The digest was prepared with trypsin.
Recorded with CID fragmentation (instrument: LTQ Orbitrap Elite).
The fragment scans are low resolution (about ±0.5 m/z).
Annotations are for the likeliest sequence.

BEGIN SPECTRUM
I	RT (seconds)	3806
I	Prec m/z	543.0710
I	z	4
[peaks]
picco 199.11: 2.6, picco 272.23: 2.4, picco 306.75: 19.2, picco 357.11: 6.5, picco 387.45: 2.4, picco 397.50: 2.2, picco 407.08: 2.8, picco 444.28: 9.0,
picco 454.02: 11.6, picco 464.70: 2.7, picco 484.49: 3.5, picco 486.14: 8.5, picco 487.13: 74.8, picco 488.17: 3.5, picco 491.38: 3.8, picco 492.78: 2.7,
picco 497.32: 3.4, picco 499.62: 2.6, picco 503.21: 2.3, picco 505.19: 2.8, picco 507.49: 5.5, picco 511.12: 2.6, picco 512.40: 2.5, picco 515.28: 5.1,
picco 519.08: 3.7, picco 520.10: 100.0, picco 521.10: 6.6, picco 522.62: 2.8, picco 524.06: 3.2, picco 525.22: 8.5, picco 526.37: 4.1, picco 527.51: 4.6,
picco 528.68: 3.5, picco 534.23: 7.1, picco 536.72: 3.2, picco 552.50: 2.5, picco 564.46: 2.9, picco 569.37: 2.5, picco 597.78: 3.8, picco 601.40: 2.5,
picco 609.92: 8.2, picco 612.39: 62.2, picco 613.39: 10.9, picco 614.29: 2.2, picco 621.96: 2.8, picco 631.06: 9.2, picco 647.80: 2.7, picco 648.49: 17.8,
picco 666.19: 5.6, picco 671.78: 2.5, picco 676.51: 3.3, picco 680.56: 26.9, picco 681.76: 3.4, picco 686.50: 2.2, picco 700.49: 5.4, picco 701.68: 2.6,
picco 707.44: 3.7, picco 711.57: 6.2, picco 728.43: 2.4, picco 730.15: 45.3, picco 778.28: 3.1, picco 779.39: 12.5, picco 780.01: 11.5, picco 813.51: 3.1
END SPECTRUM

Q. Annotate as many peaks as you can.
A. y4 444.28, y5 +A 515.28, y6 +P 612.39, y6^2 306.75, y7 +V 711.57, b12^2 631.06, b13^2 +V 680.56, b14^2 +V 730.15, b14^3 487.13, b15^2 +V 779.39, b15^3 520.10, b8^2 or b13^3 454.02, y6 isotope 613.39

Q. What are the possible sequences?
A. KLGHMPELVPSAVVVPAGIVR (secure)

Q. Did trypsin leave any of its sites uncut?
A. 1: after K1.